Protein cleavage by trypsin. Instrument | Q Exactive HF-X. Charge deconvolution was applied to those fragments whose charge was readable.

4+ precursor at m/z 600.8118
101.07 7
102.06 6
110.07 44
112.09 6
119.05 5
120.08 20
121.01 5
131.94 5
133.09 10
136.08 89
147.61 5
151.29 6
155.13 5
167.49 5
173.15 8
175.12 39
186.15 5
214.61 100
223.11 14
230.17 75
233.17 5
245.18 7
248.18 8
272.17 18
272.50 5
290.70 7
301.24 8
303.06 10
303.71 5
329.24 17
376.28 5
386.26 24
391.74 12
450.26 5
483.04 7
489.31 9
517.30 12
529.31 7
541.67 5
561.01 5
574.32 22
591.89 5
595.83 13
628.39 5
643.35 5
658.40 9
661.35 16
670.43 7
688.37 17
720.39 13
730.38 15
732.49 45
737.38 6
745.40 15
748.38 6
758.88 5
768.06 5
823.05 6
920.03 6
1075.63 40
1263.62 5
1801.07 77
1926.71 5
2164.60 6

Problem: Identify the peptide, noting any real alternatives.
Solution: (+229.16)-VGMGSSYNGQDEVDIK(+229.16)SR
Conf.: 99%
Also possible: none close

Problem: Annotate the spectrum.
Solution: y1 = 175.12, y4 = 732.49, y7 = 1075.63, y8(2+) = 595.83, y10(2+) = 688.37, y11(2+) = 745.40, b1 = 329.24, b2 = 386.26, b3 = 517.30, b4 = 574.32, b5 = 661.35, b6 = 748.38, y7-H2O(2+) = 529.31, b5-H2O = 643.35, b6-H2O = 730.38, a1 = 301.24, a3 = 489.31, a6 = 720.39, Imm-Q = 101.07, Imm-E = 102.06, Imm-R-NH3 = 112.09, Imm-Y = 136.08, whole tag = 230.17

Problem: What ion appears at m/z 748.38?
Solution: The peak at m/z 748.38 is assigned to b6, which represents the first 6 residues (VGMGSS), charge 1+.